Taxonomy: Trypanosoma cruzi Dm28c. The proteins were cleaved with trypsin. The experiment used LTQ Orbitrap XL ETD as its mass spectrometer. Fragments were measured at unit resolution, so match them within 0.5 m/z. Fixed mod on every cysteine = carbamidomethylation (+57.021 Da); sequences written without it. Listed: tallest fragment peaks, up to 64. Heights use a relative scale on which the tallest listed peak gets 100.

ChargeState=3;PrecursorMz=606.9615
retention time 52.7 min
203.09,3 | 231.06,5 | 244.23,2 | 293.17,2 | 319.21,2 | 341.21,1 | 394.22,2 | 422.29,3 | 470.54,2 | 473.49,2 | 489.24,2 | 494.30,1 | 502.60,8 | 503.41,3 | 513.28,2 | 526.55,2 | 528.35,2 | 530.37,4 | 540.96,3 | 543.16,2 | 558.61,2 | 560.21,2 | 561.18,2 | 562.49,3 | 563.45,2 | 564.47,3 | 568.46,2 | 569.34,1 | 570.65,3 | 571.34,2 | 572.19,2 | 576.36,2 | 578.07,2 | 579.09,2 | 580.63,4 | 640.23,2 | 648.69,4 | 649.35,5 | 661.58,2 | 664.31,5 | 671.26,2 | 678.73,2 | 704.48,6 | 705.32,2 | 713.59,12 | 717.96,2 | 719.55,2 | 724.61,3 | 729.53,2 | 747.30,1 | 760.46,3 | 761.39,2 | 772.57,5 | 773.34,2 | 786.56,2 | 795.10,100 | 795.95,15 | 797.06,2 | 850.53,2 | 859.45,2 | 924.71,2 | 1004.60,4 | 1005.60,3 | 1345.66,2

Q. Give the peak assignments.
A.
y(6)	664.31
y(7)	850.53
y(9)	1004.60
y(9)^2	502.60
y(11)^2	648.69
y(12)^2	713.59
y(13)^2	795.10
y(13)^3	530.37
y(14)^2	859.45
b(2)	231.06
y(12)-H2O^2	704.48
a(2)	203.09
y(9) M+1	1005.60

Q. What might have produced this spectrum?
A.
1. TEYEEYPGWGLHIPK, 99%